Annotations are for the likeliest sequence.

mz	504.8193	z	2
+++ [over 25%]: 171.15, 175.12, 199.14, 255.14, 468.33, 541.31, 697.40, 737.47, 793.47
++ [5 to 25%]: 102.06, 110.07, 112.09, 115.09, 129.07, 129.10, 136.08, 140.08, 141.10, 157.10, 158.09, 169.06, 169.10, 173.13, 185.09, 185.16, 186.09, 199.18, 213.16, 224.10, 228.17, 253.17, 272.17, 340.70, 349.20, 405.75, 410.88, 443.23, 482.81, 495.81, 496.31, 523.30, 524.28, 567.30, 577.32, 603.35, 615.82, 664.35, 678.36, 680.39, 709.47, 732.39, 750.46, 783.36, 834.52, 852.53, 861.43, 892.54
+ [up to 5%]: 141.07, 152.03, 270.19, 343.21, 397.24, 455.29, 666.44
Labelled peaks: {"y1 +R": 175.12, "y2 +P": 272.17, "b3 +SVR": 343.21, "b7": 737.47, "b8 +P": 834.52, "y1-NH3": 158.09, "y2-NH3": 255.14, "b2-H2O": 169.10, "a7": 709.47, "precursor-H2O 2+": 495.81, "precursor-NH3 2+": 496.31, "imm. R-NH3": 112.09}
Plausible peptides:
1) SVRLIPAPR | leaning
Precursor neutral mass: 1007.624 Da

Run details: The sample originates from Drosophila melanogaster. Peptides were generated by digestion with trypsin. Setup: Q Exactive, HCD.